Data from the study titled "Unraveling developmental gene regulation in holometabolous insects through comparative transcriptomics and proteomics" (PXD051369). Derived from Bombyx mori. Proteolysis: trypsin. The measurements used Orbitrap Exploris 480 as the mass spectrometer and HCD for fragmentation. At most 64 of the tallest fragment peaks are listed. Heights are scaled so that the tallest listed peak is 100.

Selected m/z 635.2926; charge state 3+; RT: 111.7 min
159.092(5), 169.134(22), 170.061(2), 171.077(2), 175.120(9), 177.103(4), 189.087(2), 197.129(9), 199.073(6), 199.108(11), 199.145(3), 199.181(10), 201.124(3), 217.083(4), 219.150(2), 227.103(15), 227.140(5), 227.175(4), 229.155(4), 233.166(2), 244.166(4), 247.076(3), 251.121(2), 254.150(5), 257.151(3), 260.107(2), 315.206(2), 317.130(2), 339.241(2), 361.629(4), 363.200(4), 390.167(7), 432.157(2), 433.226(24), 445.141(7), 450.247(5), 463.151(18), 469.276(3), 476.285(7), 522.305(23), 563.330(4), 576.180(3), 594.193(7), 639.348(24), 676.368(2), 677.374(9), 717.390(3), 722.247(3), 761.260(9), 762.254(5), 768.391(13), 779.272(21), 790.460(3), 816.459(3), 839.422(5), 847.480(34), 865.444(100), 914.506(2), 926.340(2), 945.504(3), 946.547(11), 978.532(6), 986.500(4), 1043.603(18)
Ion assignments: 175.120 is y1 | 189.087 is a2 | 199.073 is b2-H2O | 199.108 is int. PE-CO | 201.124 is int. LS | 217.083 is b2 | 227.103 is int. PE | 247.076 is int. MD | 260.107 is int. MQ | 317.130 is int. MQG | 363.200 is y3 | 390.167 is int. PEY | 432.157 is int. DMQG | 433.226 is y7²⁺ | 445.141 is b4-H2O | 463.151 is b4 | 476.285 is y4 | 576.180 is b5-H2O | 594.193 is b5 | 639.348 is y5 | 722.247 is b6 | 761.260 is b7-H2O | 768.391 is y6 | 779.272 is b7 | 865.444 is y7 | 926.340 is b8 | 978.532 is y8
Candidate: [Acetyl]-SSMDMQGFIPEYLSTR
Match probability: 0.90
Modified residues: acetylation on the N-terminus | Chemical formula: C82H126N20O28S2 | Calculated monoisotopic mass: 1902.8492 Da | Cleavages seen: 12 of 15 | Observed mass: 1902.856 Da | Order not fixed by the main ion series: S1-S2, M3-D4, S14-T15